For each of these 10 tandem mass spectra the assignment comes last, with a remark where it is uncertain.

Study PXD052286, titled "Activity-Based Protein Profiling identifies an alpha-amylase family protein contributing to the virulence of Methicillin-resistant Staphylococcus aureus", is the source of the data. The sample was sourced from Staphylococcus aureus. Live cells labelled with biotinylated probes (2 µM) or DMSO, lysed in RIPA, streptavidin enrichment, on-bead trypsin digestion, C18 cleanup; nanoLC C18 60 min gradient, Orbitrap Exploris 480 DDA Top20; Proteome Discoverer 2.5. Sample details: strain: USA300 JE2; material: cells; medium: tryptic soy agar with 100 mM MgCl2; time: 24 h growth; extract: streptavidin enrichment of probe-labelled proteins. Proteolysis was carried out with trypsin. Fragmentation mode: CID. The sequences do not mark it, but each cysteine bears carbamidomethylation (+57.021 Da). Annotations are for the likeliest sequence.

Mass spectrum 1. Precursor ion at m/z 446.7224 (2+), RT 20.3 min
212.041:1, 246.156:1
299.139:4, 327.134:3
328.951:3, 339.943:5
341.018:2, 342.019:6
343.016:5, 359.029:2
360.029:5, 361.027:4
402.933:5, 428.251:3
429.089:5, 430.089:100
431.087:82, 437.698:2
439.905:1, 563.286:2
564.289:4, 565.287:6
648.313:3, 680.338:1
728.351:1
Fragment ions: 648.313 [y5]
Candidate sequences: {"IMEVMNR": "low"}

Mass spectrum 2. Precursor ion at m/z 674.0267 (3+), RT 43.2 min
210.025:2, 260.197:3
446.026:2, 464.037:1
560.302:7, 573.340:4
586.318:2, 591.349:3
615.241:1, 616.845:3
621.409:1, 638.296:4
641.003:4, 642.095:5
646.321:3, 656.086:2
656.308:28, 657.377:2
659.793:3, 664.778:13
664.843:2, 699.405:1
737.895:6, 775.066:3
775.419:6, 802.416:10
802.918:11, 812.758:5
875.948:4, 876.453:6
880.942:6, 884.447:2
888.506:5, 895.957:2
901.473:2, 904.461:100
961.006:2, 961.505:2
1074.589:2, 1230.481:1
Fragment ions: 260.197 [y2 +LK] | 586.318 [y5 +PND] | 699.405 [y6 +L] | 560.302 [y9²⁺ +PWH] | 616.845 [y10²⁺ +L] | 737.895 [y12²⁺ +NQ] | 802.416 [y13²⁺ +E] | 875.948 [y14²⁺ +F] | 904.461 [y15²⁺ +G] | 961.006 [y16²⁺ +I] | 641.003 [y16³⁺] | 901.473 [b8] | 880.942 [b15²⁺] | 884.447 [b8-NH3] | 802.918 [y13²⁺ isotope] | 876.453 [y14²⁺ isotope] | 961.505 [y16²⁺ isotope]
Candidate sequences: {"VIGFENQLPWHLPNDLK": "very high"}
PTMs: none; Error: +0.2 ppm; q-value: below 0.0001

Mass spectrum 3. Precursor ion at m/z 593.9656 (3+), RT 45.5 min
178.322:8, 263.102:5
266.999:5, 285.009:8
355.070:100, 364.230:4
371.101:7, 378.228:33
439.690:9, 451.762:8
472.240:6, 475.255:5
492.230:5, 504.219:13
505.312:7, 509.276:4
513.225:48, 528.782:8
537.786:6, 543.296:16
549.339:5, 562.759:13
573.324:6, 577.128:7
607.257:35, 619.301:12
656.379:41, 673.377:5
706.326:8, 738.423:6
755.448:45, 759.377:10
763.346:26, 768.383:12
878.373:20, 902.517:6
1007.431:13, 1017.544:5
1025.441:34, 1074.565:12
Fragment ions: 492.230 [y4] | 607.257 [y5 +D] | 706.326 [y6 +V] | 763.346 [y7 +G] | 878.373 [y8 +D] | 439.690 [y8²⁺] | 1025.441 [y9 +F] | 513.225 [y9²⁺] | 562.759 [y10²⁺ +V] | 619.301 [y11²⁺ +I] | 768.383 [y14²⁺ +IGQ] | 543.296 [b5] | 656.379 [b6 +I] | 755.448 [b7 +V] | 902.517 [b8 +F] | 1017.544 [b9 +D] | 1074.565 [b10 +G] | 1007.431 [y9-H2O] | 504.219 [y9-H2O²⁺] | 759.377 [y14-H2O²⁺] | 738.423 [b7-NH3] | 263.102 [internal FD] | 475.255 [internal IVFD]
Candidate sequences: {"IMIGQIVFDGVDDTEK": "very high"}
PTMs: none; Error: -0.6 ppm; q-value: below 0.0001

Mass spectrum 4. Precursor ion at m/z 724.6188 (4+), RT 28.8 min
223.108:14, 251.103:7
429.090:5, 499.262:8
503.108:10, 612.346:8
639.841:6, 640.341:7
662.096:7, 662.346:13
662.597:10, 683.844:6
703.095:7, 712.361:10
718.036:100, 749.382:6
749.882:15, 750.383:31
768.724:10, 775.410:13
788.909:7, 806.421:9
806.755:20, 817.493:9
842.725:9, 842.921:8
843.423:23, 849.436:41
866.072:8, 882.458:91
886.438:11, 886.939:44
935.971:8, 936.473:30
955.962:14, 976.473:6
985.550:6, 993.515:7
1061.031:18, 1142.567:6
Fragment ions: 499.262 [y4] | 612.346 [y5 +I] | 775.410 [y6 +Y] | 985.550 [y8 +PI] | 683.844 [y11²⁺ +HDE] | 788.909 [y13²⁺ +PI] | 768.724 [y19³⁺] | 806.421 [y20³⁺ +L] | 849.436 [y21³⁺ +E] | 882.458 [y22³⁺ +V] | 662.096 [y22⁴⁺] | 251.103 [b2 +SY] | 955.962 [b16²⁺] | 1061.031 [b18²⁺ +PI] | 1142.567 [b19²⁺ +Y] | 223.108 [a2] | 662.346 [y22⁴⁺ isotope] | 662.597 [y22⁴⁺ 2nd isotope] | 806.755 [y20³⁺ isotope]
Candidate sequences: {"SYVELLNENKEPIHDEPIYIHQSK": "low", "SYVELLNENKEPIHDEPLYIHQSK": "low"}
The I/L forms fit the peaks equally well.

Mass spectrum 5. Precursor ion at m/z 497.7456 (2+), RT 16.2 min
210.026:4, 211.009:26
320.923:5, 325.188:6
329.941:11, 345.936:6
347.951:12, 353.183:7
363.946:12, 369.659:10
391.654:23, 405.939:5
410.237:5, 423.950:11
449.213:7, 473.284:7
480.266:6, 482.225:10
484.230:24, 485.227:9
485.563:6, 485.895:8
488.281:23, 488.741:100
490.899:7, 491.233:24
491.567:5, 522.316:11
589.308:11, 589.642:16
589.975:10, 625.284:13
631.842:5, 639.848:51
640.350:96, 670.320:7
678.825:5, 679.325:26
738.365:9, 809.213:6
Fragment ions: 625.284 [y5] | 738.365 [y6 +I] | 353.183 [b3-NH3] | 482.225 [b4-NH3] | 488.741 [p-H2O²⁺]
Candidate sequences: {"QQIESFDK": "high"}
PTMs: none; Error: -0.1 ppm; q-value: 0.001

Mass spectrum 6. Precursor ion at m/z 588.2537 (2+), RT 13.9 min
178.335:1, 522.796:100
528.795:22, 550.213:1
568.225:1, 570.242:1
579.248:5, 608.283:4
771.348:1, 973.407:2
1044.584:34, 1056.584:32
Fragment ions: 608.283 [y5] | 771.348 [y6 +Y] | 973.407 [y8 +DS] | 568.225 [b5] | 550.213 [b5-H2O] | 579.248 [p-H2O²⁺]
Candidate sequences: {"TTDSYGTM(ox)QR": "high"}
PTMs: oxidation on M8; Error: +0.3 ppm; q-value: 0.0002

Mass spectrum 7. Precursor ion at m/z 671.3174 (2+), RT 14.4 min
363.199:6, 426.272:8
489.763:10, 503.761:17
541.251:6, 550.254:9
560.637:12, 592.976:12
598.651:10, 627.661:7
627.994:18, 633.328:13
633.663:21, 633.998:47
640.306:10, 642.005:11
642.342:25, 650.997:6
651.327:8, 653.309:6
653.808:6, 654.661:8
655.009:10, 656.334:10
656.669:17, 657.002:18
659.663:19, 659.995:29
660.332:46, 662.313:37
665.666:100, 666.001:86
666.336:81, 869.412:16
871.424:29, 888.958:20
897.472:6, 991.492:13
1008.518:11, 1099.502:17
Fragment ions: 363.199 [y3 +STR] | 640.306 [y5 +NY] | 869.412 [y7 +TQ] | 1099.502 [y9 +TE] | 550.254 [y9²⁺] | 541.251 [y9-H2O²⁺] | 662.313 [p-H2O²⁺]
Candidate sequences: {"LETETQNYSTR": "high"}
PTMs: none; Error: -0.4 ppm; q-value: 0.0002

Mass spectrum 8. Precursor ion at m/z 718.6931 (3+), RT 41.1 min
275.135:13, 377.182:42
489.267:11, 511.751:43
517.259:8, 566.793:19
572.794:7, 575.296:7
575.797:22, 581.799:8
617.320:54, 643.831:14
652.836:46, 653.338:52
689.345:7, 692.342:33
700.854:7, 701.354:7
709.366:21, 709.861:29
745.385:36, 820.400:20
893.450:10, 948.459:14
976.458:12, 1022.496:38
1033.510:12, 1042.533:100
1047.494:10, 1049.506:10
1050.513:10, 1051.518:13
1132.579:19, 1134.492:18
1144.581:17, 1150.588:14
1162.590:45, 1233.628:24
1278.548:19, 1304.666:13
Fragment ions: 1022.496 [y10] | 511.751 [y10²⁺] | 1033.510 [b8] | 1132.579 [b9 +V]
Candidate sequences: {"IWINTYNQVPEGAPFGGYK": "low"}

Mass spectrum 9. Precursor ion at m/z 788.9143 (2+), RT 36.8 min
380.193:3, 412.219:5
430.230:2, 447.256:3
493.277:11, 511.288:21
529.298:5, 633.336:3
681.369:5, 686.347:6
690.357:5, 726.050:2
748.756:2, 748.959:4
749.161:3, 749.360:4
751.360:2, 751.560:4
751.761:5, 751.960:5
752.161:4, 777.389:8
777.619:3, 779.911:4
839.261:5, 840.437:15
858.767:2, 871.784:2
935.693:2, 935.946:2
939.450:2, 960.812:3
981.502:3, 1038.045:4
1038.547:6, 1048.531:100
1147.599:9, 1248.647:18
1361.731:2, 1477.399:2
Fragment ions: 1048.531 [y9] | 1147.599 [y10 +V] | 1248.647 [y11 +T] | 1361.731 [y12 +I] | 681.369 [y12²⁺] | 430.230 [b4] | 529.298 [b5 +V] | 412.219 [b4-H2O] | 511.288 [b5-H2O] | 779.911 [p-H2O²⁺]
Candidate sequences: {"NTITVPYNDLDALK": "high"}
PTMs: none; Error: -0.2 ppm; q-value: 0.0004

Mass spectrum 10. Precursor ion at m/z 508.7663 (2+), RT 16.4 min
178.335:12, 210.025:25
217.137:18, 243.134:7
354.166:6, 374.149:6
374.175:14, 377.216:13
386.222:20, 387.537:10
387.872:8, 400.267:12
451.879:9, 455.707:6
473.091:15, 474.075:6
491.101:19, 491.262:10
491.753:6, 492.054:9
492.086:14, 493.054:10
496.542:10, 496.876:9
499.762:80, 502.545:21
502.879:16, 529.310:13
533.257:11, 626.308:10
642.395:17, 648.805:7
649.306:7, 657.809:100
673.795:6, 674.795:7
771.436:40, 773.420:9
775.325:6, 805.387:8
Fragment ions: 533.257 [y4] | 354.166 [b3-NH3] | 499.762 [p-H2O²⁺]
Candidate sequences: {"QIELEEQK": "low"}